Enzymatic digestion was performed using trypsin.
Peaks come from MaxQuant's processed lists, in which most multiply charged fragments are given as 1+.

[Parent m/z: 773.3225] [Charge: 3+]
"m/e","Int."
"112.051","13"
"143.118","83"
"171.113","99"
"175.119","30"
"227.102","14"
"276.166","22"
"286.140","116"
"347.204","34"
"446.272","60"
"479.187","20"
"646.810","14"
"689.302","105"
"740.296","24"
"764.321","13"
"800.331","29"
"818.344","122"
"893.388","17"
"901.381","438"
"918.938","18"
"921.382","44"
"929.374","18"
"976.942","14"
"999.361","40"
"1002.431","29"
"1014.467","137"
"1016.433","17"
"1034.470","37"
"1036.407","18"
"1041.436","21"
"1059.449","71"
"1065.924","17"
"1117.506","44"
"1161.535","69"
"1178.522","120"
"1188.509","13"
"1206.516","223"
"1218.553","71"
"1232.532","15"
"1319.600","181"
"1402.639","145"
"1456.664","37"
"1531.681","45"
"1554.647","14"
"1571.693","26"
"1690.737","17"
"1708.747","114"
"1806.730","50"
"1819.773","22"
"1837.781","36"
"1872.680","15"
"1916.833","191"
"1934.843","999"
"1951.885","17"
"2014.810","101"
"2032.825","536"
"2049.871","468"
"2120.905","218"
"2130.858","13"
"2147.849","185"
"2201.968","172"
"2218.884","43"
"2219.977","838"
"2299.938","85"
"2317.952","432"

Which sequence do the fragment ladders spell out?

Precursor neutral mass is 2316.946 Da (m/z 773.3225, charge state 3+).

y fragments, read from the C-terminus, starting with one water and one proton (19.018):
y1 175.119: +156.101 = R
y2 276.166: +101.047 = T
y3 347.204: +71.038 = A
y4 446.272: +99.068 = V
y5 689.302: +243.030 = Y(+79.97)
y6 818.344: +129.042 = E
y7 999.361: +181.017 = T(+79.97)
y? 1554.647: +555.286 = a stretch of undetermined residues
y? 1806.730: +252.083 = a gap, perhaps D + H
y? 2032.825: +226.095 = a gap, perhaps E + P
y? 2147.849: +115.024 = D
y? 2218.884: +71.035 = A
Step from the final y ion to the whole peptide (MH+): 99.07 = V

b series | from N-terminus | start H+ (1.007):
b2 171.113: +170.106 = a gap, perhaps A + V, or G + L/I
b3 286.140: +115.027 = D
b? 764.321: +478.181 = a stretch of undetermined residues
b? 901.381: +137.060 = H
b? 1002.431: +101.050 = T
b? 1059.449: +57.018 = G
b? 1206.516: +147.067 = F
b? 1319.600: +113.084 = L/I
b? 1872.680: +553.080 = a stretch of undetermined residues

Partial sequence: VAD(226.095 Da)(252.083 Da)HTGFLT[+79.9663]EY[+79.9663]VATR. L stands for leucine or isoleucine, which have the same mass.

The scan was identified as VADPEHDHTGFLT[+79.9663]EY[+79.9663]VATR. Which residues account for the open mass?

226.095 Da is PE, whose residues add up to 226.095.
252.083 Da is HD, whose residues add up to 252.086.
The whole peptide comes to 2316.945 Da, against 2316.946 measured.

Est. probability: 99%
Explained peaks:
mz,ion
143.118,a2
171.113,b2
175.119,y1
227.102,internal PE
276.166,y2
286.140,b3
347.204,y3
446.272,y4
479.187,internal DPEH
689.302,y5
740.296,y18^3
764.321,b7
800.331,y6-H2O
818.344,y6
901.381,b8
999.361,y7
1002.431,b9
1014.467,y8-H3PO4
1041.436,b10-H2O
1059.449,b10
1161.535,y9-H3PO4
1178.522,a11
1188.509,b11-H2O
1206.516,b11
1218.553,y10-H3PO4
1319.600,b12
1402.639,b13-H3PO4
1456.664,y12-H3PO4
1531.681,b14-H3PO4
1554.647,y12
1571.693,y13-H3PO4
1708.747,y14-H3PO4
1806.730,y14
1837.781,y15-H3PO4
1872.680,b15
1934.843,y16-H3PO4
2014.810,y16-H2O
2032.825,y16
2049.871,y17-H3PO4
2120.905,y18-H3PO4
2147.849,y17
2218.884,y18
2317.952,p